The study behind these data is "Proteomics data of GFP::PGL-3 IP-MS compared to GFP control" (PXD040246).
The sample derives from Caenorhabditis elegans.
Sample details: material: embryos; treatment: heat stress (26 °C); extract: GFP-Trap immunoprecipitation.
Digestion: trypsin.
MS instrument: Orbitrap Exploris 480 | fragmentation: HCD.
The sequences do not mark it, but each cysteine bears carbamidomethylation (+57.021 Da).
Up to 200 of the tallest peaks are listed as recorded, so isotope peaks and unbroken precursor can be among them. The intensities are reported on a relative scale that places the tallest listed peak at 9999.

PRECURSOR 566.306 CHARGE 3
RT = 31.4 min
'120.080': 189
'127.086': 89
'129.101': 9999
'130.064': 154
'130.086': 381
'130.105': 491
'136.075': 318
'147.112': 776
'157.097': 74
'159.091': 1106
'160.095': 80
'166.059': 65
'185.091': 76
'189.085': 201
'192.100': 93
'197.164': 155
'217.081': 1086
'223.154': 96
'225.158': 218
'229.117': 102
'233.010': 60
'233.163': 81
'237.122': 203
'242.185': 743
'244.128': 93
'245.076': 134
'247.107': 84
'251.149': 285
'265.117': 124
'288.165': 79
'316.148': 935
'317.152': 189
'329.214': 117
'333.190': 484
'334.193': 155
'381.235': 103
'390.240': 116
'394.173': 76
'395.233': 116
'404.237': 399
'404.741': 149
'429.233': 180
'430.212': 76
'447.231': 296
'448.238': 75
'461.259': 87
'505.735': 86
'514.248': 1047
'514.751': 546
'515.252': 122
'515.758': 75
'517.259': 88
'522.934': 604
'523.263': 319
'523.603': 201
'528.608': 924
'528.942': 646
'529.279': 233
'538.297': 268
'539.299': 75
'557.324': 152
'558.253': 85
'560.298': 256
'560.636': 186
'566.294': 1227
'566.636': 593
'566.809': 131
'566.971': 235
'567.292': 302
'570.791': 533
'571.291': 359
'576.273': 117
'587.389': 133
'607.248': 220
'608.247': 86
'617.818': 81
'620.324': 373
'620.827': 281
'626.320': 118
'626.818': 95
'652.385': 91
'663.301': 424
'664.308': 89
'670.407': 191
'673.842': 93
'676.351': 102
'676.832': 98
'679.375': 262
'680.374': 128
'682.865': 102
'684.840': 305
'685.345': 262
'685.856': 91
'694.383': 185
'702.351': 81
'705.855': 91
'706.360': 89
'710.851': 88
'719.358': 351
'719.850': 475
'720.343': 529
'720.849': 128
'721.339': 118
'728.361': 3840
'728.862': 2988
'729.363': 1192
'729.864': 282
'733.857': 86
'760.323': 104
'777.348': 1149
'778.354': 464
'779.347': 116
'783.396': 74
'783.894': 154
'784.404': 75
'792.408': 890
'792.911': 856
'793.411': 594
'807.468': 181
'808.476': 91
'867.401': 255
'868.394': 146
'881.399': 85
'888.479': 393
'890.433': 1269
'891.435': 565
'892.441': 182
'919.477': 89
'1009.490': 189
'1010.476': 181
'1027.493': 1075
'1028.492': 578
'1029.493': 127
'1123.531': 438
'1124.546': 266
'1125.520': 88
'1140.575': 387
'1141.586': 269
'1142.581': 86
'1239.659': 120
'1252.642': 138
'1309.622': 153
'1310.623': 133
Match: LKSEVLHLNSENWK (confidence 0.99)
Molecular formula: C76H121N21O23 | Monoisotopic mass: 1695.8944 Da | Share of listed intensity explained: 78% | Bond coverage: 13 of 13 | Neutral mass: 1695.896 Da | Order not shown by the fragments: none
Ions assigned:
* 129.10 = y1-H2O
* 130.09 = y1-NH3
* 130.11 = y1-H2O isotope
* 147.11 = y1
* 159.09 = W immonium
* 160.10 = W immonium isotope
* 189.09 = int SE-CO
* 217.08 = int SE
* 223.15 = int LH-CO
* 225.16 = b2-NH3
* 229.12 = int EV
* 242.19 = b2
* 251.15 = int LH
* 316.15 = int SEV
* 317.15 = int SEV isotope
* 329.21 = b3
* 333.19 = y2
* 334.19 = y2 isotope
* 395.23 = b7-H2O++
* 404.24 = b7++
* 404.74 = b7++ isotope
* 429.23 = int SEVL
* 447.23 = y3
* 448.24 = y3 isotope
* 505.74 = y8-NH3++
* 514.25 = y8++
* 514.75 = y8++ isotope
* 515.25 = y8++ 2nd isotope
* 515.76 = y8++ 3rd isotope
* 528.61 = y13+++
* 528.94 = y13+++ isotope
* 529.28 = y13+++ 2nd isotope
* 557.32 = b5
* 560.30 = precursor-H2O+++
* 560.64 = precursor-H2O+++ isotope
* 570.79 = y9++
* 571.29 = y9++ isotope
* 576.27 = y4
* 620.32 = y10++
* 620.83 = y10++ isotope
* 663.30 = y5
* 664.31 = y5 isotope
* 670.41 = b6
* 682.87 = b12++
* 684.84 = y11++
* 685.35 = y11++ isotope
* 719.36 = y12-H2O++
* 719.85 = y12-NH3++
* 728.36 = y12++
* 728.86 = y12++ isotope
* 729.36 = y12++ 2nd isotope
* 729.86 = y12++ 3rd isotope
* 760.32 = y6-NH3
* 777.35 = y6
* 778.35 = y6 isotope
* 783.40 = y13-H2O++
* 783.89 = y13-NH3++
* 792.41 = y13++
* 792.91 = y13++ isotope
* 793.41 = y13++ 2nd isotope
* 807.47 = b7
* 808.48 = b7 isotope
* 890.43 = y7
* 891.44 = y7 isotope
* 892.44 = y7 2nd isotope
* 1009.49 = y8-H2O
* 1027.49 = y8
* 1028.49 = y8 isotope
* 1029.49 = y8 2nd isotope
* 1140.58 = y9
* 1141.59 = y9 isotope
* 1142.58 = y9 2nd isotope